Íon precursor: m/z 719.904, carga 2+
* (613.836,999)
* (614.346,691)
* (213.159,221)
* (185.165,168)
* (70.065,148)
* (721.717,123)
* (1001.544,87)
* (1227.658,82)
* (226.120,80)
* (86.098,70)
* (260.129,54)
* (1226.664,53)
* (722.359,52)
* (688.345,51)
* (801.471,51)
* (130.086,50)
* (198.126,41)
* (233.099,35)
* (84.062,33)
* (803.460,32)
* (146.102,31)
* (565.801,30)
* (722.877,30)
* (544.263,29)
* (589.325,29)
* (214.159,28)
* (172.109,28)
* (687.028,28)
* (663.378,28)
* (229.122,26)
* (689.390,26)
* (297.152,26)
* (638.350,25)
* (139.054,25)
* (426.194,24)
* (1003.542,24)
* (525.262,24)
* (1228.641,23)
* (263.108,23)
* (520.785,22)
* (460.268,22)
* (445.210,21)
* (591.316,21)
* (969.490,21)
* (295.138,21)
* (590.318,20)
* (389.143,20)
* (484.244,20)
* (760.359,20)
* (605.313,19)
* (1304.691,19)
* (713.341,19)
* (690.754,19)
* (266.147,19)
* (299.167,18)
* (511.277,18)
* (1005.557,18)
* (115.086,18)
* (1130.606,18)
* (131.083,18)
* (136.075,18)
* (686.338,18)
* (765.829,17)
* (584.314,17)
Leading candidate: IVPQAELVEEALK
Chance of being right: 0.98
Modified residues: none
Chemical formula: C65H111N15O21
Matched intensity: 51%
Bond coverage: 6 of 12
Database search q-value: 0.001
Protein: enoyl-CoA hydratase (PP_2217, Q88KS2)
Position in protein: 179-191
Observed mass: 1437.793 Da
Peak annotations: 70.07 = imm P; 86.10 = imm L/I; 130.09 = y1-NH3+; 185.17 = a2+; 198.13 = int. PQ-CO; 213.16 = b2+; 226.12 = int. PQ; 460.27 = y4+; 589.33 = y5+; 605.31 = y11-NH3++; 613.84 = y11++; 638.35 = b6+; 663.38 = y12++; 801.47 = y7+; 1001.54 = y9+; 1226.66 = y11+

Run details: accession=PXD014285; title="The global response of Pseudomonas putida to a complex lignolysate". The sample was sourced from Pseudomonas putida KT2440. The proteins were cleaved with trypsin. Acquisition instrument: 6550 iFunnel Q-TOF LC/MS.